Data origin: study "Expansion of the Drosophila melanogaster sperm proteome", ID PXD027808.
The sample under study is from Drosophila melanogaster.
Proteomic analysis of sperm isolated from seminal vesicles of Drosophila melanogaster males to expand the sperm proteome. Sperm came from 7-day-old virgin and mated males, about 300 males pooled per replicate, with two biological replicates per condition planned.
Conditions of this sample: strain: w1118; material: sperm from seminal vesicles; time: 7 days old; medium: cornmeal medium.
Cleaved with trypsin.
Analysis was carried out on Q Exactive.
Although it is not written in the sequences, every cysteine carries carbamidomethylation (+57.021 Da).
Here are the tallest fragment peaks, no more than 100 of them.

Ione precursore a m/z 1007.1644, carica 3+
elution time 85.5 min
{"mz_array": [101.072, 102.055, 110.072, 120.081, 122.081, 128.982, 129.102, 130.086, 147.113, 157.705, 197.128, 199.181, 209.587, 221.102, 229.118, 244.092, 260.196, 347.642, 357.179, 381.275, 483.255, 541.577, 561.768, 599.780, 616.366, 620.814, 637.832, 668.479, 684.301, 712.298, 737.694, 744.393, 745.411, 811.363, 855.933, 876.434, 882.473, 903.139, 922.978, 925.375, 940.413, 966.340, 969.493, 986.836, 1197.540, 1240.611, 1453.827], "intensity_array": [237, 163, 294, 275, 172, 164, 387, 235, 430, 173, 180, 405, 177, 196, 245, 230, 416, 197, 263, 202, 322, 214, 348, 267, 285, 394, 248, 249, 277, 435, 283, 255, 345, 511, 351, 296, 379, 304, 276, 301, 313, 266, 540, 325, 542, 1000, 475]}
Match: HM(+15.99)EQGIVESIGLIQDIGDVSHENELLK
Certainty: 90%
PTMs: oxidation on M2 | Chemical formula: C129H211N35O46S | Calculated monoisotopic mass: 3018.4968 Da | Error: -8.4 ppm | Bond coverage: 11 of 26 | Precursor neutral mass: 3018.471 Da | Order not shown by the fragments: H1-I6, S9-G11, L12-I16, G17-V19, N23-L25
Peaks accounted for: 1240.611 -> y11, 1197.540 -> b11, 969.493 -> y8, 811.363 -> b7, 712.298 -> b6, 147.113 -> y1, 260.196 -> y2, 620.814 -> y11²⁺, 129.102 -> y1-H2O, 882.473 -> y7, 561.768 -> b10-H2O²⁺, 745.411 -> y6, 940.413 -> b8, 110.072 -> H immonium, 616.366 -> y5, 229.118 -> int(VE), 101.072 -> Q immonium, 130.086 -> y1-NH3, 244.092 -> int(QD), 221.102 -> b2-CH4SO, 102.055 -> E immonium